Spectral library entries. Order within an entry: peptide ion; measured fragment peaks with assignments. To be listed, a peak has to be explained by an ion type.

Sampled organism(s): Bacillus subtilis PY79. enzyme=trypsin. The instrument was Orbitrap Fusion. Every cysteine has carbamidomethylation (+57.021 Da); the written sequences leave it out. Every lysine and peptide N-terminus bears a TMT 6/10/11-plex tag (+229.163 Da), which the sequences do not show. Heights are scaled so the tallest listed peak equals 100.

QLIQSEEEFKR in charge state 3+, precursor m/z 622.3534
1. (120.081,7.4) "imm F"
2. (175.119,14.2) "y1"
3. (230.171,100.0) "tag ion"
4. (330.235,6.4) "a1"
5. (340.227,6.5) "y3²⁺"
6. (358.230,20.3) "b1"
7. (443.320,5.1) "a2"
8. (471.314,30.1) "b2"
9. (584.399,21.7) "b3"
10. (712.457,11.0) "b4"
11. (808.491,13.1) "y4"
12. (928.528,6.8) "b6"
13. (937.532,17.4) "y5"
14. (1057.579,6.3) "b7"
15. (1153.609,14.9) "y7"
16. (1186.622,5.0) "b8"
17. (1264.647,8.8) "y8-NH3"
18. (1281.664,12.6) "y8"
19. (1394.745,14.6) "y9"
20. (1507.836,16.5) "y10"
Probability: 0.99

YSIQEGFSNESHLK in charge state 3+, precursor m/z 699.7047
1. (101.071,4.9) "imm Q"
2. (110.071,27.5) "imm H"
3. (120.081,25.6) "imm F"
4. (136.076,12.0) "imm Y"
5. (230.171,79.5) "tag ion"
6. (313.714,10.7) "y3²⁺"
7. (357.230,5.2) "y4²⁺"
8. (376.277,100.0) "y1"
9. (393.235,10.0) "b1"
10. (480.267,15.0) "b2"
11. (489.361,58.1) "y2"
12. (593.351,29.4) "b3"
13. (626.420,18.5) "y3"
14. (713.453,20.5) "y4"
15. (721.410,30.1) "b4"
16. (822.456,5.0) "a5"
17. (824.480,5.1) "y5-H2O"
18. (850.452,21.1) "b5"
19. (907.472,38.1) "b6"
20. (956.535,4.5) "y6"
21. (1026.544,10.3) "y7-NH3"
22. (1043.574,5.0) "y7"
23. (1054.543,10.9) "b7"
24. (1141.568,4.2) "b8"
Probability: 0.99

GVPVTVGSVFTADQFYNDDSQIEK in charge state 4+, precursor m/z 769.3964
1. (101.071,5.1) "imm Q"
2. (120.081,22.4) "imm F"
3. (136.076,20.8) "imm Y"
4. (173.129,4.4) "internal VT-CO"
5. (197.129,4.2) "internal VP"
6. (201.124,6.1) "internal VT"
7. (216.099,4.9) "internal SQ"
8. (221.129,4.3) "internal FT-CO"
9. (230.078,4.6) "internal ND"
10. (230.171,30.5) "tag ion"
11. (231.114,8.2) "internal FT-H2O"
12. (244.094,14.1) "internal DQ"
13. (249.124,6.1) "internal FT"
14. (287.193,6.7) "b1"
15. (288.120,4.0) "internal TAD"
16. (315.131,4.9) "internal ADQ"
17. (358.267,14.7) "a2"
18. (376.277,60.4) "y1"
19. (386.262,57.7) "b2"
20. (391.163,5.6) "internal DQF"
21. (483.315,7.8) "b3"
22. (487.310,10.0) "y2-H2O"
23. (505.320,100.0) "y2"
24. (554.389,9.6) "a4"
25. (582.384,51.3) "b4"
26. (618.405,52.6) "y3"
27. (655.437,5.1) "a5"
28. (665.421,61.3) "b5-H2O"
29. (683.432,92.8) "b5"
30. (728.453,3.8) "y4-H2O"
31. (729.439,8.1) "y4-NH3"
32. (746.465,10.5) "y4"
33. (754.505,3.9) "a6"
34. (764.489,35.1) "b6-H2O"
35. (782.500,32.6) "b6"
36. (833.496,20.6) "y5"
37. (839.522,35.6) "b7"
38. (898.559,6.5) "a8"
39. (908.543,77.8) "b8-H2O"
40. (926.554,37.2) "b8"
41. (948.523,13.7) "y6"
42. (1007.612,20.9) "b9-H2O"
43. (1025.622,17.1) "b9"
44. (1063.549,11.1) "y7"
45. (1160.572,6.7) "y8-NH3"
46. (1172.688,5.6) "b10"
47. (1177.594,15.1) "y8"
48. (1340.654,9.9) "y9"
Probability: 0.99

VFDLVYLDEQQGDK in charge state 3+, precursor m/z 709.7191
1. (101.071,2.4) "imm Q"
2. (102.055,2.3) "imm E"
3. (120.081,2.2) "imm F"
4. (136.076,38.4) "imm Y"
5. (201.124,1.8) "internal DL-CO"
6. (217.083,3.8) "internal DE-CO"
7. (229.119,4.1) "internal DL"
8. (230.171,28.0) "tag ion"
9. (245.078,6.6) "internal DE"
10. (249.161,7.8) "internal YL-CO"
11. (277.156,3.4) "internal YL"
12. (301.245,4.5) "a1"
13. (329.240,9.6) "b1"
14. (329.691,3.7) "y4-H2O²⁺"
15. (373.137,1.9) "internal DEQ"
16. (376.277,46.8) "y1"
17. (392.183,6.1) "internal YLD"
18. (476.309,3.9) "b2"
19. (491.305,11.3) "y2"
20. (530.317,1.7) "y3-H2O"
21. (548.326,49.4) "y3"
22. (591.336,73.9) "b3"
23. (658.375,3.7) "y4-H2O"
24. (659.359,11.6) "y4-NH3"
25. (676.385,16.8) "y4"
26. (704.420,80.3) "b4"
27. (775.493,10.4) "a5"
28. (786.431,5.9) "y5-H2O"
29. (787.418,10.4) "y5-NH3"
30. (803.489,100.0) "b5"
31. (915.475,3.7) "y6-H2O"
32. (933.487,4.4) "y6"
33. (938.557,7.8) "a6"
34. (966.552,33.4) "b6"
35. (1031.491,2.8) "y7-NH3"
36. (1048.513,7.8) "y7"
37. (1079.635,4.4) "b7"
38. (1161.595,2.3) "y8"
39. (1194.663,10.3) "b8"
40. (1323.704,1.8) "b9"
Probability: 0.99